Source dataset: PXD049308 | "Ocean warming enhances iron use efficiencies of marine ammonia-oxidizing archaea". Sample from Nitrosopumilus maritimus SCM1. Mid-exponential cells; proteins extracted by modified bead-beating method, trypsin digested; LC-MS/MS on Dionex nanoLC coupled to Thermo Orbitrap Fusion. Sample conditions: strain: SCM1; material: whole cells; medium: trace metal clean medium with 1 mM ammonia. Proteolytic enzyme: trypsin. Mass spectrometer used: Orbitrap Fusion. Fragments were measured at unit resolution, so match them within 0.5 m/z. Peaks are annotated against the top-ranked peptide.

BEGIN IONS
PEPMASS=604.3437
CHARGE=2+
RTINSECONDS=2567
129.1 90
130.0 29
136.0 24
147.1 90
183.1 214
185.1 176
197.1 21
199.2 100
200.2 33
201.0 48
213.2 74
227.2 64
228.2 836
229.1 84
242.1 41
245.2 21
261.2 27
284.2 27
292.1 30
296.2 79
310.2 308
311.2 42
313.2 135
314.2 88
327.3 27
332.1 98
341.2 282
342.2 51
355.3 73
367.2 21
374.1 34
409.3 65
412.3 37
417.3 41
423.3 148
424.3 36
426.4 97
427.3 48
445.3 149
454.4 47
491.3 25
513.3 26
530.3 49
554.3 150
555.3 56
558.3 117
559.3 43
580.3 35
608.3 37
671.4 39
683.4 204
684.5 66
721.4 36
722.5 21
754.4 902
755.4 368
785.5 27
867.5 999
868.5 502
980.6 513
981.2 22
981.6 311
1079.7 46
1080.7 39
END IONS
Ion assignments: [(147.1, "y1 +K"), (310.2, "y2 +Y"), (423.3, "y3 +L"), (554.3, "y4 +M"), (683.4, "y5 +E"), (754.4, "y6 +A"), (867.5, "y7 +L"), (980.6, "y8 +L"), (1079.7, "y9 +V"), (129.1, "b2 +GA"), (228.2, "b3 +V"), (341.2, "b4 +L"), (454.4, "b5 +L"), (785.5, "b8 +AEM"), (292.1, "y2-H2O"), (313.2, "a4"), (426.4, "a5"), (136.0, "Imm-Y"), (424.3, "y3 M+1"), (555.3, "y4 M+1"), (684.5, "y5 M+1"), (755.4, "y6 M+1"), (868.5, "y7 M+1"), (1080.7, "y9 M+1")]
Proposed peptides:
1. GAVLLAEMLYK (very high, 99%)
Modified residues: none | Formula: C56H94N12O15S | Bond coverage: 9 of 10 | Source protein: aspartate-semialdehyde dehydrogenase (Nmar_1586, A9A604) | Location: 344-354 | Protein's organism: Nitrosopumilus maritimus | Order not fixed by the main ion series: G1-A2